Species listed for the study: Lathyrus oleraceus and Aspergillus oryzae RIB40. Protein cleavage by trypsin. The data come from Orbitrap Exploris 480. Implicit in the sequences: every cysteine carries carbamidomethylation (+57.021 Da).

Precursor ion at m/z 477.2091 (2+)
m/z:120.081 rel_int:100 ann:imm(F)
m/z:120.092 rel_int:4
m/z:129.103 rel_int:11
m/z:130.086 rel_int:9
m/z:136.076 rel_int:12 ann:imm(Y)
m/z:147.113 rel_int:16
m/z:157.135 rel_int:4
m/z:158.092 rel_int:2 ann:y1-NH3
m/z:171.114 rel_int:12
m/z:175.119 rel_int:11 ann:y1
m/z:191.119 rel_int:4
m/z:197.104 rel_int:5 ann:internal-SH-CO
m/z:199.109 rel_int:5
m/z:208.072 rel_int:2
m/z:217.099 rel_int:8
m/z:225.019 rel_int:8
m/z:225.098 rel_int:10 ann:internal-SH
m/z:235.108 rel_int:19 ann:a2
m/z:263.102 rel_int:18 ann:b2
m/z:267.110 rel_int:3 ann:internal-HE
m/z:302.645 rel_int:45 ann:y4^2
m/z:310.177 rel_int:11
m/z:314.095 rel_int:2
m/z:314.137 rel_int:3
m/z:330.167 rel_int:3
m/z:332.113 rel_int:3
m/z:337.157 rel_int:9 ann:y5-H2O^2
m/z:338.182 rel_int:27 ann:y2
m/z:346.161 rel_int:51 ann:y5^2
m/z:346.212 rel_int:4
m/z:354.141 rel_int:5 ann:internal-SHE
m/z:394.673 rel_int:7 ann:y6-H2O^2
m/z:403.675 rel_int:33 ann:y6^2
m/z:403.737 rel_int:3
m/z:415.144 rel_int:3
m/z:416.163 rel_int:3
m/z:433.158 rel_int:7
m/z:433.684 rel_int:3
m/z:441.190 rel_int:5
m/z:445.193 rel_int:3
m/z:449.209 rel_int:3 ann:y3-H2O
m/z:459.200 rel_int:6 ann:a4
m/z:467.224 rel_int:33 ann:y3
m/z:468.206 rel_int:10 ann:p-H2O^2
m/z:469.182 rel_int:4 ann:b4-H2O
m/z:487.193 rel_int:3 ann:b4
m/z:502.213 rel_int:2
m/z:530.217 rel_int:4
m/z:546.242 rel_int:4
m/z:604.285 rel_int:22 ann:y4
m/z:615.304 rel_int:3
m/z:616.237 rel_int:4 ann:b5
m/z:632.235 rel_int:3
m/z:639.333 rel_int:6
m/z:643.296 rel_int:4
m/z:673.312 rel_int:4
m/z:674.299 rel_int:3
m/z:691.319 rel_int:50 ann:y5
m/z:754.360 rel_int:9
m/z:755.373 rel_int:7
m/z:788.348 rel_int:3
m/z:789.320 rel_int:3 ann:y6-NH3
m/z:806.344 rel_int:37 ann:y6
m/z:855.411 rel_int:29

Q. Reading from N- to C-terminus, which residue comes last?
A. Arginine, i.e. R.

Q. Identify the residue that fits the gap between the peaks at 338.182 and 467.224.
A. Taking the difference yields 129.042, in agreement with glutamate (E), residue mass 129.043.

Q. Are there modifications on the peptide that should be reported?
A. Modifications to report: none.

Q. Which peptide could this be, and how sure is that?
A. FDSHEYR - 99%

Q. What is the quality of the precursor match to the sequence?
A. Calculated m/z 477.2092 implies an error of -0.3 ppm.

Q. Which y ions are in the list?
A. y1, y2, y3, y4, y5 and y6.